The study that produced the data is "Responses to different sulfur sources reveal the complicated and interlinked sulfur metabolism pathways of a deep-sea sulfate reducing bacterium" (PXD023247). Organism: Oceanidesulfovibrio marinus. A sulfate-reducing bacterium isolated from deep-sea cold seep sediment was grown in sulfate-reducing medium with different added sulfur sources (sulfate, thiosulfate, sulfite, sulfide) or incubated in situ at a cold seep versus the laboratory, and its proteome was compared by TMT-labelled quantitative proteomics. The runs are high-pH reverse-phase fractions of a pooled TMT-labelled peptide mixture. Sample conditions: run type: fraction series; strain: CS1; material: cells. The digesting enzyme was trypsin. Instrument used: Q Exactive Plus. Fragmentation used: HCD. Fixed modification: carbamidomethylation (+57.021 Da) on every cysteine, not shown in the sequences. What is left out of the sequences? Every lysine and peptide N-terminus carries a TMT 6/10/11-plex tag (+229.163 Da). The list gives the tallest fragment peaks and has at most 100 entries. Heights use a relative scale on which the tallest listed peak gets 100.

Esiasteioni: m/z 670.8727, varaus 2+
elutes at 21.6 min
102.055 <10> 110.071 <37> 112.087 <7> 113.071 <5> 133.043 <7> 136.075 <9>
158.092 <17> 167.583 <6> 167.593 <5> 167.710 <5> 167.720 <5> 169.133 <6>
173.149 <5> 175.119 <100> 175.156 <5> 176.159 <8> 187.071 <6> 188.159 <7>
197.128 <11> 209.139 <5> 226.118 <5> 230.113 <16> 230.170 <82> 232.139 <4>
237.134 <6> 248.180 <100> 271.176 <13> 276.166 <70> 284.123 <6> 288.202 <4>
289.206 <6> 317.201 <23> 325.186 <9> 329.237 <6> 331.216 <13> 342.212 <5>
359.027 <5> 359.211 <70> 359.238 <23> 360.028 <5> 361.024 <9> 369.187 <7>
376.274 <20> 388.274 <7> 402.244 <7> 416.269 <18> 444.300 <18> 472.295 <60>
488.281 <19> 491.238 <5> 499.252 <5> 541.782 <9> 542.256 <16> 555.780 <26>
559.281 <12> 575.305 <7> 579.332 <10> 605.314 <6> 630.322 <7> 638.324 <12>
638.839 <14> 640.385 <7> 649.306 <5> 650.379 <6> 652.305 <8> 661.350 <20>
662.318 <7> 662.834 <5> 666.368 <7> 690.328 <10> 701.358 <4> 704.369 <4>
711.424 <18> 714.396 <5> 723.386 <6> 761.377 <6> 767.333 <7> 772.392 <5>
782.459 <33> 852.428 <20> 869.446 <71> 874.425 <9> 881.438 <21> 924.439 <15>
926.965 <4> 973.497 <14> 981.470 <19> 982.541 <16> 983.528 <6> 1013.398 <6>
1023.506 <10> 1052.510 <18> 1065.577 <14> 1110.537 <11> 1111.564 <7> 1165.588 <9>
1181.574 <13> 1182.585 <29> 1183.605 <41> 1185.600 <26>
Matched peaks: 175.12 y1 +R; 276.17 y2 +T; 559.28 y5 +PGE; 630.32 y6 +A; 701.36 y7 +A; 772.39 y8 +A; 869.45 y9 +P; 359.21 b1 +E; 472.30 b2 +L; 640.39 b4 +PA; 711.42 b5 +A; 782.46 b6 +A; 1065.58 b9 +PGE; 158.09 y1-NH3; 542.26 y5-NH3; 331.22 a1; 444.30 a2; 226.12 int APG; 284.12 int PGE; 102.06 immonium E; 112.09 immonium R-NH3; 230.17 cleaved tag
Best hit: ELPAAAPGETR
Confidence in the match: 99%
Other possibilities: none close
Theoretical neutral mass: 1339.7299 Da; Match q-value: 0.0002; Protein: Malto-oligosyltrehalose trehalohydrolase (treZ, A0A6P1ZES5); Residues: 517-527; Species: Oceanidesulfovibrio marinus; Residues the ladder does not order: P7-E9
Looks chimeric with: VMDDMTSTGR, charge 2, m/z 671.32; its peaks: 232.14 y2; 575.31 b3; 652.31 y6; 690.33 b4; 767.33 y7; 1013.40 y9